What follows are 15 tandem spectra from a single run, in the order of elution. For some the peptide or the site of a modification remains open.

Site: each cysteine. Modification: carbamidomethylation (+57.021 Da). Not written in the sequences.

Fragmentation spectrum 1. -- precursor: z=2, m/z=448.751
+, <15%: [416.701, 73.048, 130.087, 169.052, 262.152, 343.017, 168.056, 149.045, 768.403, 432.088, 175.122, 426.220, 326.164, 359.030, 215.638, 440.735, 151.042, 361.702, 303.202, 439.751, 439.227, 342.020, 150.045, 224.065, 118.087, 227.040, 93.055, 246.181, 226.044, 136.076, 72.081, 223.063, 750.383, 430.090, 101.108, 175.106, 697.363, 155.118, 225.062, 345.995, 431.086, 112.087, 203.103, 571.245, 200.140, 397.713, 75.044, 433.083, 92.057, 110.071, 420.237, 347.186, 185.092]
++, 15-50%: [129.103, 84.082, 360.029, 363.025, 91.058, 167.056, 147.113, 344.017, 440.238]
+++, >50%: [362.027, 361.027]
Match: KAQEHGVK
Certainty: very likely, 90%
Elemental formula: C38H65N13O12; Neutral mass: 895.487 Da
Fragment ions: 72.081 -> V immonium, 84.082 -> K-NH3 immonium, 101.108 -> a1, 110.071 -> H immonium, 129.103 -> y1-H2O, 130.087 -> y1-NH3, 147.113 -> y1, 200.140 -> b2, 246.181 -> y2, 303.202 -> y3, 326.164 -> b6++, 439.227 -> b4-H2O, 440.238 -> p-NH3++, 697.363 -> y6, 750.383 -> b7, 768.403 -> y7

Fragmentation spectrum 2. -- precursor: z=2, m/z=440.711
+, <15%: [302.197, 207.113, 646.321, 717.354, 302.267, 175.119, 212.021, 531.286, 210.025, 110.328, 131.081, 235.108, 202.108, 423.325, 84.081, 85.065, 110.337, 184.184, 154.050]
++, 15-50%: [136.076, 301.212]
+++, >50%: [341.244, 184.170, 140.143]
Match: YADEQVR
Certainty: very likely, 90%
Elemental formula: C37H57N11O14; Neutral mass: 879.407 Da
Fragment ions: 136.076 -> Y immonium, 175.119 -> y1, 207.113 -> a2, 235.108 -> b2, 531.286 -> y4, 646.321 -> y5, 717.354 -> y6

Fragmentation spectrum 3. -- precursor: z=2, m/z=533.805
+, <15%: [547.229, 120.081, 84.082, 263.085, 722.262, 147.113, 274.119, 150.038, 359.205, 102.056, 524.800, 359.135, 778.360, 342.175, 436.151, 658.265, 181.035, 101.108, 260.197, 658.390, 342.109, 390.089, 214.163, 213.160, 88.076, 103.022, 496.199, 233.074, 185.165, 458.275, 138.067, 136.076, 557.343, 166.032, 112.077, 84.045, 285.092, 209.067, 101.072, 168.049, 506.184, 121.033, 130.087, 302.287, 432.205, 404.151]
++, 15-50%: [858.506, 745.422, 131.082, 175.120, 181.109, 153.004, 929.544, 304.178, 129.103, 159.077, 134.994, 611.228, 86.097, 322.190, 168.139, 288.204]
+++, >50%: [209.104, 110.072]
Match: HAISTVVPSR
Certainty: near certain, 99%
Elemental formula: C46H79N15O14; Neutral mass: 1065.595 Da
Fragment ions: 86.097 -> L/I immonium, 110.072 -> H immonium, 175.120 -> y1, 181.109 -> a2, 209.104 -> b2, 304.178 -> b3-H2O, 322.190 -> b3, 342.175 -> y3-NH3, 359.205 -> y3, 458.275 -> y4, 524.800 -> p-H2O++, 557.343 -> y5, 658.390 -> y6, 745.422 -> y7, 858.506 -> y8, 929.544 -> y9

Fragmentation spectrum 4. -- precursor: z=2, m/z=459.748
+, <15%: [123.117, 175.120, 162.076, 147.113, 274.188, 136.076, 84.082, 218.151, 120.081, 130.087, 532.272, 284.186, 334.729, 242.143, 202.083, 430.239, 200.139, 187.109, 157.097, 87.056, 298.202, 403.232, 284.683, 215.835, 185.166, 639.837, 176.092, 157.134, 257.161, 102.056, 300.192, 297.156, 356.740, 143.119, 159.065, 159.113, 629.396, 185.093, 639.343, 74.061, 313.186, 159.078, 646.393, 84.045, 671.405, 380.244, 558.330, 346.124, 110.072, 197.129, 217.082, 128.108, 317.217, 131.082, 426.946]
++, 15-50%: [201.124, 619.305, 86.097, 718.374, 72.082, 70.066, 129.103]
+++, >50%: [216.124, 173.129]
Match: SLVSEEVR
Certainty: near certain, 99%
Elemental formula: C38H67N11O15; Neutral mass: 917.481 Da
Fragment ions: 72.082 -> V immonium, 84.045 -> E-H2O immonium, 86.097 -> L/I immonium, 102.056 -> E immonium, 159.113 -> internal VS-CO, 173.129 -> a2, 175.120 -> y1, 187.109 -> internal VS, 201.124 -> b2, 217.082 -> internal SE, 257.161 -> y2-NH3, 274.188 -> y2, 300.192 -> b3, 346.124 -> internal SEE, 403.232 -> y3, 532.272 -> y4, 619.305 -> y5, 718.374 -> y6

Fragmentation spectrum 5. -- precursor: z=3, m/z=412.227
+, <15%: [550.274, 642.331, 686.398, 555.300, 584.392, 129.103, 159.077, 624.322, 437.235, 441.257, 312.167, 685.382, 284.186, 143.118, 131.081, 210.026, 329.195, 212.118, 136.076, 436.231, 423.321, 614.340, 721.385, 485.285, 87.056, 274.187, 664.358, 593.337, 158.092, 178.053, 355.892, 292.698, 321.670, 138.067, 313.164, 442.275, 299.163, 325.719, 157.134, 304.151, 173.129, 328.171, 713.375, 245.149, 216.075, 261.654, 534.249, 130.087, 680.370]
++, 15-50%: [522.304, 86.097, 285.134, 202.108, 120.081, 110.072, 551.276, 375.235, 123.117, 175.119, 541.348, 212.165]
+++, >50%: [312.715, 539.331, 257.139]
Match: NRGLNSAFTVR
Certainty: near certain, 99%
Elemental formula: C52H87N19O16; Neutral mass: 1233.659 Da
Fragment ions: 86.097 -> L/I immonium, 87.056 -> a1, 120.081 -> F immonium, 158.092 -> y1-NH3, 175.119 -> y1, 261.654 -> y4++, 274.187 -> y2, 321.670 -> b6++, 328.171 -> b3, 375.235 -> y3, 441.257 -> b4, 522.304 -> y4, 555.300 -> b5, 593.337 -> y5, 614.340 -> a6, 624.322 -> b6-H2O, 642.331 -> b6, 680.370 -> y6, 713.375 -> b7
Looks chimeric with: HFPLPGR/2 at m/z 412.23, with 285.134 -> b2, 329.195 -> y3, 442.275 -> y4, 539.331 -> y5, 686.398 -> y6

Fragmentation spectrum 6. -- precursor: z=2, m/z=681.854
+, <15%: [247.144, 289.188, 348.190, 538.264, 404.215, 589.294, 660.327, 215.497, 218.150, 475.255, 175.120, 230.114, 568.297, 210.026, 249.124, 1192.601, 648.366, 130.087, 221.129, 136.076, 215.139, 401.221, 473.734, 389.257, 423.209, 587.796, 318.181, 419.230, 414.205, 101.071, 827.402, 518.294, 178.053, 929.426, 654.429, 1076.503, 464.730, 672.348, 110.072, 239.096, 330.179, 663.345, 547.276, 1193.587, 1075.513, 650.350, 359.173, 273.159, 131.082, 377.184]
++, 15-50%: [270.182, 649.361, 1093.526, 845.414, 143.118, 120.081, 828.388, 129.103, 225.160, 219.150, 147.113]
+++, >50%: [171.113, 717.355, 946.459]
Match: VAVFTQGANADAAK
Certainty: near certain, 99%
Elemental formula: C59H95N17O20; Neutral mass: 1361.693 Da
Fragment ions: 101.071 -> Q immonium, 120.081 -> F immonium, 129.103 -> y1-H2O, 130.087 -> y1-NH3, 143.118 -> a2, 147.113 -> y1, 171.113 -> b2, 218.150 -> y2, 219.150 -> internal VF-CO, 221.129 -> internal FT-CO, 230.114 -> internal TQ, 247.144 -> internal VF, 249.124 -> internal FT, 270.182 -> b3, 289.188 -> y3, 318.181 -> internal AVF, 330.179 -> internal VFT-H2O, 348.190 -> internal VFT, 359.173 -> internal FTQ-H2O, 377.184 -> internal FTQ, 404.215 -> y4, 414.205 -> y9-H2O++, 419.230 -> internal AVFT, 423.209 -> y9++, 464.730 -> y10-H2O++, 473.734 -> y10++, 475.255 -> y5, 518.294 -> b5, 538.264 -> y11-H2O++, 587.796 -> y12-H2O++, 589.294 -> y6, 660.327 -> y7, 717.355 -> y8, 827.402 -> y9-H2O, 828.388 -> y9-NH3, 845.414 -> y9, 929.426 -> y10-NH3, 946.459 -> y10, 1075.513 -> y11-H2O, 1076.503 -> y11-NH3, 1093.526 -> y11, 1192.601 -> y12

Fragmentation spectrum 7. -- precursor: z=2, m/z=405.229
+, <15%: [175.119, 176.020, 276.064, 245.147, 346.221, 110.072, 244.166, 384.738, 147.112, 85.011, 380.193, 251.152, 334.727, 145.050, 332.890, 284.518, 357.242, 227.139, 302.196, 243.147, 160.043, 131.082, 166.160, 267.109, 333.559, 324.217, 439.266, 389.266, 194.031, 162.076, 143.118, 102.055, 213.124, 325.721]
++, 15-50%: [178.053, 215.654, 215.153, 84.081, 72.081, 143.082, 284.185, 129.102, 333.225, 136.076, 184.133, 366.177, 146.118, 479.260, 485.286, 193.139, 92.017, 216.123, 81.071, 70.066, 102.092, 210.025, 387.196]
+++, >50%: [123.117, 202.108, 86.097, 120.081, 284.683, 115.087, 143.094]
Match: AAVEHLLG
Certainty: very likely, 85%
Elemental formula: C36H60N10O11; Neutral mass: 808.443 Da
Fragment ions: 72.081 -> V immonium, 86.097 -> L/I immonium, 102.055 -> E immonium, 110.072 -> H immonium, 115.087 -> a2, 143.082 -> b2, 439.266 -> y4

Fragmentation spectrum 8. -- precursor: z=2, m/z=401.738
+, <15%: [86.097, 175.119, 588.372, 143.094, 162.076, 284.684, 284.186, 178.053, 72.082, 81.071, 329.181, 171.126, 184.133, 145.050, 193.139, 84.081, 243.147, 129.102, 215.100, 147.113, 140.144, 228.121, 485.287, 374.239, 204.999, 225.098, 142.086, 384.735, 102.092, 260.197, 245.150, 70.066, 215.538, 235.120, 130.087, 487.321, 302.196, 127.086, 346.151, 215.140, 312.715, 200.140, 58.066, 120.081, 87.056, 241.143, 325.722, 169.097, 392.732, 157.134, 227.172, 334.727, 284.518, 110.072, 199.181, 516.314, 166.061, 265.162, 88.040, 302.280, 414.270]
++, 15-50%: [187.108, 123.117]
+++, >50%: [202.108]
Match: DVTLNIK
Certainty: very likely, 95%
Elemental formula: C35H63N9O12; Neutral mass: 801.461 Da
Fragment ions: 72.082 -> V immonium, 84.081 -> K-NH3 immonium, 86.097 -> L/I immonium, 87.056 -> N immonium, 88.040 -> a1, 129.102 -> y1-H2O, 130.087 -> y1-NH3, 147.113 -> y1, 187.108 -> a2, 215.100 -> b2, 260.197 -> y2, 329.181 -> internal TLN, 374.239 -> y3, 392.732 -> p-H2O++, 487.321 -> y4, 588.372 -> y5

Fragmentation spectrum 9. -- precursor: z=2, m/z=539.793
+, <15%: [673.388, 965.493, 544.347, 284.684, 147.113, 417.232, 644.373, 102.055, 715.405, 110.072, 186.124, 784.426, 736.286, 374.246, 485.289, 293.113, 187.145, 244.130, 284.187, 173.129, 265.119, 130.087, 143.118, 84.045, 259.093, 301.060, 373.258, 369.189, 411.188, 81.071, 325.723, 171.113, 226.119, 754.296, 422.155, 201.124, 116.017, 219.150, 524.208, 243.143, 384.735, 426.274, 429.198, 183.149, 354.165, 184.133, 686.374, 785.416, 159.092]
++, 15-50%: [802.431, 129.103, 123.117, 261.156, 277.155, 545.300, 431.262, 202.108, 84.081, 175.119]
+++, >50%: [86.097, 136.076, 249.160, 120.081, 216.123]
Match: LYEELGLNK
Certainty: near certain, 99%
Elemental formula: C49H79N11O16; Neutral mass: 1077.571 Da
Fragment ions: 84.045 -> E-H2O immonium, 84.081 -> K-NH3 immonium, 86.097 -> L/I immonium, 102.055 -> E immonium, 129.103 -> y1-H2O, 130.087 -> y1-NH3, 136.076 -> Y immonium, 143.118 -> internal LG-CO, 147.113 -> y1, 171.113 -> internal LG, 243.143 -> y2-H2O, 244.130 -> y2-NH3, 249.160 -> a2, 259.093 -> internal EE, 261.156 -> y2, 265.119 -> internal YE-CO, 277.155 -> b2, 293.113 -> internal YE, 422.155 -> internal YEE, 429.198 -> internal EELG, 431.262 -> y4, 544.347 -> y5, 673.388 -> y6, 784.426 -> y7-H2O, 802.431 -> y7, 965.493 -> y8

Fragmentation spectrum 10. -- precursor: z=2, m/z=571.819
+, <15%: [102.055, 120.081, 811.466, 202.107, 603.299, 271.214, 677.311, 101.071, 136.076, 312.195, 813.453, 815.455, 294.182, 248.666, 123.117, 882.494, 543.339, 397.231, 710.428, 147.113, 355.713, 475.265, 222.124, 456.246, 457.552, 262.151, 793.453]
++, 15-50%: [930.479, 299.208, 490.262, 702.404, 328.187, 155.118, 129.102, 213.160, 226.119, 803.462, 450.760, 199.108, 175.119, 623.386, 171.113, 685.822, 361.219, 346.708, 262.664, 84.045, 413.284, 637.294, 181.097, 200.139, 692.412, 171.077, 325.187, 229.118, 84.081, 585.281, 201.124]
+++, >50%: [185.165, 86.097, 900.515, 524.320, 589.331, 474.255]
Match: VLDIVEPTEK
Certainty: near certain, 99%
Elemental formula: C51H87N11O18; Neutral mass: 1141.623 Da
Fragment ions: 84.045 -> E-H2O immonium, 84.081 -> K-NH3 immonium, 86.097 -> L/I immonium, 102.055 -> E immonium, 129.102 -> y1-H2O, 147.113 -> y1, 185.165 -> a2, 213.160 -> b2, 328.187 -> b3, 456.246 -> y4-H2O, 474.255 -> y4, 603.299 -> y5, 815.455 -> y7, 930.479 -> y8

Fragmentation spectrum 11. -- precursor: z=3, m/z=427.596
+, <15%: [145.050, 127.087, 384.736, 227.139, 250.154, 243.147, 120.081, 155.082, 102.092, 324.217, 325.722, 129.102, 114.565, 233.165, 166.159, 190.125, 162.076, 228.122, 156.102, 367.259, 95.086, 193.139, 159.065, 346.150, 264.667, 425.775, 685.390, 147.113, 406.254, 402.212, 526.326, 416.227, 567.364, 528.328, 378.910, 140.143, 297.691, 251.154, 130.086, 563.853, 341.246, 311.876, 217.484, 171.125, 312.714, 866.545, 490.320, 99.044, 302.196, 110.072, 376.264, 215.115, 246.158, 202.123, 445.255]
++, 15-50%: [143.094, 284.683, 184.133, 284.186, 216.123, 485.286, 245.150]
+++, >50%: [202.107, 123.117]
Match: GPFIDLHLLKK
Certainty: very likely, 90%
Elemental formula: C62H101N15O14; Neutral mass: 1279.766 Da
Fragment ions: 110.072 -> H immonium, 120.081 -> F immonium, 127.087 -> a2, 129.102 -> y1-H2O, 130.086 -> y1-NH3, 147.113 -> y1, 155.082 -> b2, 376.264 -> y6++, 490.320 -> y8++, 563.853 -> y9++, 866.545 -> y7

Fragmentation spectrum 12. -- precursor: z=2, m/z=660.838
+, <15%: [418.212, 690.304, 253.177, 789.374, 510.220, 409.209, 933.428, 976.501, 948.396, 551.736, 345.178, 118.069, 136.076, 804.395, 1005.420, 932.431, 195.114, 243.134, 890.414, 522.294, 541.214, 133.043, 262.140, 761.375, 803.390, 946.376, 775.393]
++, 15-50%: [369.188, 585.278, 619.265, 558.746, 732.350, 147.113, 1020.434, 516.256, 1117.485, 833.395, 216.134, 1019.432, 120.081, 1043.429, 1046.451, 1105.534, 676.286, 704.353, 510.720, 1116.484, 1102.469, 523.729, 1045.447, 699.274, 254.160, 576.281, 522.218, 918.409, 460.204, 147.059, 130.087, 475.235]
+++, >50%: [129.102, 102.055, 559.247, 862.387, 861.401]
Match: SKDEPLEIFDK
Certainty: likely, 80%
Alternatives: SKEDPLEIFDK [long shot, 10%]
Neutral mass: 1319.661 Da
Fragment ions (first sequence): 102.055 -> E immonium, 120.081 -> F immonium, 129.102 -> y1-H2O, 130.087 -> y1-NH3, 147.113 -> y1, 216.134 -> b2, 262.140 -> y2, 409.209 -> y3, 460.204 -> b4, 522.294 -> y4, 1105.534 -> y9

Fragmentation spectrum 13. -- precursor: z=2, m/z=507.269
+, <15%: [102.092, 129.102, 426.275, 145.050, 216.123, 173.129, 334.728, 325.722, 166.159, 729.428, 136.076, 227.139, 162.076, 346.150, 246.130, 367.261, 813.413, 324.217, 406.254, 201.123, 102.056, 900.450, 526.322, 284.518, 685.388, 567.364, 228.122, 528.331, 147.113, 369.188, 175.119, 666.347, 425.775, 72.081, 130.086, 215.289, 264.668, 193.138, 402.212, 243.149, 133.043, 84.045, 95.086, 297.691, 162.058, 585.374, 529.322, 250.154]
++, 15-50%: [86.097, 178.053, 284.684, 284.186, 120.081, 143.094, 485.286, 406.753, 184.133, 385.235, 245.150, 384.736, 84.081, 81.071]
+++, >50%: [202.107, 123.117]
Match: ISFGEYGLK
Certainty: very likely, 90%
Elemental formula: C48H72N10O14; Neutral mass: 1012.523 Da
Fragment ions: 84.045 -> E-H2O immonium, 84.081 -> K-NH3 immonium, 86.097 -> L/I immonium, 102.056 -> E immonium, 120.081 -> F immonium, 129.102 -> y1-H2O, 130.086 -> y1-NH3, 136.076 -> Y immonium, 147.113 -> y1, 173.129 -> a2, 201.123 -> b2, 666.347 -> y6, 813.413 -> y7, 900.450 -> y8

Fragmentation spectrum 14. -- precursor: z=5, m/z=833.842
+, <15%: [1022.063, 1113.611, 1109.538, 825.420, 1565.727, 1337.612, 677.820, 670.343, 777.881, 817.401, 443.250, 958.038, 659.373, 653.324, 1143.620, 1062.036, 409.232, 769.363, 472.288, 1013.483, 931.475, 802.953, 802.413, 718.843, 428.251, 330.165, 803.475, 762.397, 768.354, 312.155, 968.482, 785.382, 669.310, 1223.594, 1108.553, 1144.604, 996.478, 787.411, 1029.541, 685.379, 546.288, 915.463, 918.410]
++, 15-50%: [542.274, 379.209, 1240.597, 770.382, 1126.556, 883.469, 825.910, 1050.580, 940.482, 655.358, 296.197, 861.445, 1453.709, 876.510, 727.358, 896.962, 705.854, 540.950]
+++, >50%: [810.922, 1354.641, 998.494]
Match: DTLLLELKRTPPAGVFYQGWSATPIANGSLGHDIHHPR
Certainty: very likely, 90%
Elemental formula: C189H290N54O53; Neutral mass: 4164.174 Da
Fragment ions: 312.155 -> b3-H2O, 330.165 -> b3, 409.232 -> y3, 443.250 -> b4, 540.950 -> y15+++, 546.288 -> y4, 659.373 -> y5, 685.379 -> b6, 705.854 -> y13++, 762.397 -> y14++, 802.413 -> y15-NH3++, 810.922 -> y15++, 861.445 -> y16++, 876.510 -> b16++, 896.962 -> y17++, 931.475 -> y18-H2O++, 940.482 -> y18++, 958.038 -> b17++, 968.482 -> y8, 1022.063 -> b18++, 1050.580 -> b19++, 1062.036 -> y20++, 1143.620 -> b20++

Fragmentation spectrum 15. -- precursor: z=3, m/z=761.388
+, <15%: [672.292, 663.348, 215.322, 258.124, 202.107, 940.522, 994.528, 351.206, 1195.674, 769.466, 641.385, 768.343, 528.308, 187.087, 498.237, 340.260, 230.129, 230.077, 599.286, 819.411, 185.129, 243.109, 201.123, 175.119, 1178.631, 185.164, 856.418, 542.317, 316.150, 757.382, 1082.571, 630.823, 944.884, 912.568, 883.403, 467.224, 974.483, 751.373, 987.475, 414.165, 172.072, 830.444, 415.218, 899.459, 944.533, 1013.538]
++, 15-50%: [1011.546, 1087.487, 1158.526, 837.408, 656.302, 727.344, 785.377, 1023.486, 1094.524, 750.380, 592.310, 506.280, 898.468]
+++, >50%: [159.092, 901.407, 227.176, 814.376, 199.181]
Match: ILISDVQGNAISWSSAGTMGFK
Certainty: very likely, 90%
Elemental formula: C101H160N26O32S; Neutral mass: 2281.142 Da
Fragment ions: 159.092 -> W immonium, 199.181 -> a2, 227.176 -> b2, 243.109 -> internal GNA, 316.150 -> internal ISD, 340.260 -> b3, 351.206 -> y3, 415.218 -> internal ISDV, 542.317 -> b5, 641.385 -> b6, 940.522 -> b9, 994.528 -> b10-NH3, 1011.546 -> b10, 1158.526 -> y11

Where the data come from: Proteolysis: trypsin. Acquired on Q Exactive HF-X with HCD.